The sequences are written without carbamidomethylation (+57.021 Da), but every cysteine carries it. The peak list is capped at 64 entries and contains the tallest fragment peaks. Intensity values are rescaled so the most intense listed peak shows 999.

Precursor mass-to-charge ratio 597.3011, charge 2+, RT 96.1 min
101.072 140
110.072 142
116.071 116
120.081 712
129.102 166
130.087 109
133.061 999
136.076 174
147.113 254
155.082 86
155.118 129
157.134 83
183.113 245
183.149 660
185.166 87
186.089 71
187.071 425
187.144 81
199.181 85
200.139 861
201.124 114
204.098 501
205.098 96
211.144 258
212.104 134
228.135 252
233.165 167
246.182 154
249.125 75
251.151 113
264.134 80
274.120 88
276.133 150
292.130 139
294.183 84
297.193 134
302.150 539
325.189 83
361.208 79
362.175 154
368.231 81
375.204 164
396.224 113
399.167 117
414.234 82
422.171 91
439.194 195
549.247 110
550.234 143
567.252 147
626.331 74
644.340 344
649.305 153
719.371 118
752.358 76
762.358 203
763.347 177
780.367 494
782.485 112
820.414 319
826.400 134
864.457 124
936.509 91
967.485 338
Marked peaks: 101.072 (a1); 120.081 (imm F); 133.061 (y1); 136.076 (imm Y); 186.089 (y2-H2O); 187.071 (y2-NH3); 204.098 (y2); 212.104 (internal GGP); 264.134 (a2); 274.120 (b2-H2O); 292.130 (b2); 325.189 (internal GGPI); 375.204 (internal FQV); 396.224 (y4-H2O); 414.234 (y4); 422.171 (b3-NH3); 439.194 (b3); 549.247 (b4-H2O); 550.234 (b4-NH3); 567.252 (b4); 649.305 (b5-NH3); 762.358 (b7-H2O); 763.347 (b7-NH3); 780.367 (b7)
Candidate peptides: {"QYFQVGGPIAN": "99%"}
Modifications: none | Elemental formula: C55H80N14O16 | Error: -0.0 ppm | Matched intensity: 43% | Cleavages seen: 6 of 10 | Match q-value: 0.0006 | Termini: one end was not made by the enzyme | Residues whose order the peaks leave open: Q1-Y2, V5-G7, P8-I9

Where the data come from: The protein sample was treated with trypsin for digestion. The technique used to fragment the peptides was HCD.